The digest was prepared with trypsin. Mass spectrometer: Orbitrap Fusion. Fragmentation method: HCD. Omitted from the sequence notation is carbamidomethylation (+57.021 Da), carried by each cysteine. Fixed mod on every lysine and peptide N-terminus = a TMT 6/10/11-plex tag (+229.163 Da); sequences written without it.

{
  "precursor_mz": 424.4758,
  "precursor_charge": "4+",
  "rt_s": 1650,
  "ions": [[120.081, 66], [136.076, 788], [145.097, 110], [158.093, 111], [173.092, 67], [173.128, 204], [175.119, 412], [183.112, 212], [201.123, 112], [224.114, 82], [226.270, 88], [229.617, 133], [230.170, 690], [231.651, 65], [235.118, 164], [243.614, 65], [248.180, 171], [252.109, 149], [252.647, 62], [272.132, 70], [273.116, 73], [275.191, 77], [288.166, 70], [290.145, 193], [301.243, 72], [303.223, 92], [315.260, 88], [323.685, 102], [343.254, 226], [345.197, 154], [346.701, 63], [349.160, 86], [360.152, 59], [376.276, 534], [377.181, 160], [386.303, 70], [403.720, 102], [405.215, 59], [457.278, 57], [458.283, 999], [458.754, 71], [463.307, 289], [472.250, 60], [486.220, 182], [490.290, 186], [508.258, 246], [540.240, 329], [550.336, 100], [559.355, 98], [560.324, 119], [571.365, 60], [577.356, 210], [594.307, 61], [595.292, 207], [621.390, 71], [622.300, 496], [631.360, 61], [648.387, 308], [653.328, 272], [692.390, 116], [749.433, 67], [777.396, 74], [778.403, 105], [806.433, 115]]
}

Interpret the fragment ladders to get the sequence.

Precursor m/z 424.4758, charge 4+, neutral mass 1693.874 Da.

y series, reading in from the C-terminus, initial value water plus a proton (19.018):
y1 175.119: +156.101 = R
y2 290.145: +115.026 = a mass that would fit D
y3 377.181: +87.036 = S
y4 540.240: +163.059 = Y
y5 653.328: +113.088 = L/I
Beyond the last y ion, up to the whole peptide (MH+): 1041.55 = an open gap

From the N-terminus, the b series, with one proton (1.007) as its origin:
b1 343.254: +342.247 = L/I with the terminal +229.16
b2 458.283: +115.029 = D
b4 692.390: +234.107 = a gap that fits A + Y, or F + S, or H + P (order open)
b5 806.433: +114.043 = N

From b 806.433, y 653.328 and the neutral mass: 236.13 = a gap that fits H + V (order open)

Putting the steps together: LD[gap 234.107]N[gap 236.13]LYS[gap 115.026]R. This is not a full sequence. Any L could be I.

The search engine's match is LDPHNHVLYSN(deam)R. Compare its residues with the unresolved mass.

The gap of 234.107 is PH, calculated 234.112.
The gap of 236.13 is HV, calculated 236.127.
The gap of 115.026 is N(deam), calculated 115.027.
Calculated mass 1693.874 Da; observed 1693.874 Da.

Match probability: 0.99
Fragment ions: 136.08 is immonium Y, 158.09 is y1-17, 175.12 is y1, 230.17 is intact tag, 273.12 is y2-17, 290.15 is y2, 315.26 is a1, 343.25 is b1, 346.70 is b4^2+, 349.16 is int(PHN), 360.15 is y3-17, 377.18 is y3, 403.72 is b5^2+, 458.28 is b2, 472.25 is b6^2+, 486.22 is int(PHNH), 540.24 is y4, 653.33 is y5, 692.39 is b4, 806.43 is b5